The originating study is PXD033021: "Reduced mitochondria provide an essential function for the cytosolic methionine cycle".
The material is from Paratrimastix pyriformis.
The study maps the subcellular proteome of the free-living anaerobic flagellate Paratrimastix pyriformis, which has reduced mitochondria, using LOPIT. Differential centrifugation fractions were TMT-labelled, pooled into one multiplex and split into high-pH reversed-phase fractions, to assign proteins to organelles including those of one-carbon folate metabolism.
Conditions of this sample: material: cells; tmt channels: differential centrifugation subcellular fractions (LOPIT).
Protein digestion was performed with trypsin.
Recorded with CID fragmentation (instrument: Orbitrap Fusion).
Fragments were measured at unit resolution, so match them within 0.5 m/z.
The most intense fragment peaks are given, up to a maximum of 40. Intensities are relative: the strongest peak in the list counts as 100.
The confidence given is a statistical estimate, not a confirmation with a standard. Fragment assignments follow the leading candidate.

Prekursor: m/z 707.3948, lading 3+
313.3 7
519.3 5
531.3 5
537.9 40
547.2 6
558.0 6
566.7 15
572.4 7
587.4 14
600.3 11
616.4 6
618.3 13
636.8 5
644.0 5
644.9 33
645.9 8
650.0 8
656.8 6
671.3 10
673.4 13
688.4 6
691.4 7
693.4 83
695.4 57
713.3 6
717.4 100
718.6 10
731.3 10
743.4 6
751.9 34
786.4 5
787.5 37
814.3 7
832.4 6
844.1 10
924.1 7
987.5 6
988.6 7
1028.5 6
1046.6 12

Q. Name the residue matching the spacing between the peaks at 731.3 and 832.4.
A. They sit 101.1 apart, and that matches threonine (T) (residue mass 101.0).

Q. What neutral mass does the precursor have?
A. First m/z − 1.00728, then × 3: 2119.163 Da.

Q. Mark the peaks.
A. 717.4 y4, 693.4 b11-H2O++, 695.4 y8++, 537.9 y5++, 787.5 y10++, 751.9 y9++, 644.9 y7++, 587.4 y6++, 618.3 b6, 1046.6 b10, 600.3 b6-H2O, 844.1 y11++, 731.3 b7, 650.0 y13+++, 924.1 y12++, 547.2 b5, 713.3 b7-H2O, 1028.5 b10-H2O, 832.4 b8

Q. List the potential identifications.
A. TATC[+57.0215]LALTDVK[+229.1629]PEDK[+229.1629] - very strong

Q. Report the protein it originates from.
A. 60S ribosomal protein L7a (PAPYR_7921, Q3SAE0), residues 198 to 212.

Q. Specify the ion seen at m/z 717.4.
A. The peak at m/z 717.4 is assigned to y4, which represents the last 4 residues (PEDK), charge 1+.

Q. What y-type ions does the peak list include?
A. y4, y5, y6, y7, y8, y9, y10, y11, y12 and y13.

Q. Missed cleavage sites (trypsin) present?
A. Missed sites: 0.